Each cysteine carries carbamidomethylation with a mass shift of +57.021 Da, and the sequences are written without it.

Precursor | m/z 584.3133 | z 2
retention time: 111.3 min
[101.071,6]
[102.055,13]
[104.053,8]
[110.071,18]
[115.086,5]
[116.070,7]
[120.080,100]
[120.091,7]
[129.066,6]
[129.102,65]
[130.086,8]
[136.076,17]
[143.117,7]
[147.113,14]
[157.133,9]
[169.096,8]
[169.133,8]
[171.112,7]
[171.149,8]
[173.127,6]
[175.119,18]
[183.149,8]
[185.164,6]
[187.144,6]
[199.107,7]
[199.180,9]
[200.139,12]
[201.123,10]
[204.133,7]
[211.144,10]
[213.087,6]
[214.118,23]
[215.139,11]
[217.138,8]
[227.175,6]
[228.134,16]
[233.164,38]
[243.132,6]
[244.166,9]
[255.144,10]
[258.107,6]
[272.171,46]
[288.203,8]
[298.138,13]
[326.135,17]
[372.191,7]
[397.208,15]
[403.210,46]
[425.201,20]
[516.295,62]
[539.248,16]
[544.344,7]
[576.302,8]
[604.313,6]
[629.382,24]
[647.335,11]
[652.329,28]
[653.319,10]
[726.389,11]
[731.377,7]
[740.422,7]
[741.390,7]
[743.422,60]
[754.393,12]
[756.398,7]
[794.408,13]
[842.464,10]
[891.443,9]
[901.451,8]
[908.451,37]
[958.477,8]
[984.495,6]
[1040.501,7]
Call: [Gln->pyro-Glu]-QDVVNILMPR, almost certain, 99%
Modified residues: cyclisation to pyroglutamate on the N-terminus
Formula: C51H86N14O15S
Theoretical neutral mass: 1166.6118 Da
Precursor error: +0.2 ppm
Explained intensity: 36%
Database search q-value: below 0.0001
Protein match: S-adenosylmethionine synthase (metK, A0A3E4L376)
Position in protein: 218-227
Protein's organism: Bacteroides intestinalis
Neutral mass: 1166.612 Da
Order not shown by the fragments: Q1-V3
Matched peaks: 175.12 y1 | 272.17 y2 | 403.21 y3 | 516.30 y4 | 629.38 y5 | 743.42 y6 | 326.14 b3 | 425.20 b4 | 539.25 b5 | 652.33 b6 | 255.14 y2-NH3 | 726.39 y6-NH3 | 298.14 a3 | 397.21 a4 | 101.07 imm. Q | 104.05 imm. M

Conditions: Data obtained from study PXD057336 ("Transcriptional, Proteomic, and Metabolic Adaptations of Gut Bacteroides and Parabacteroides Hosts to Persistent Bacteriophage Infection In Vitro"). Digestion enzyme: trypsin. For these measurements the instrument was Orbitrap Exploris 480 and fragmentation was done by HCD.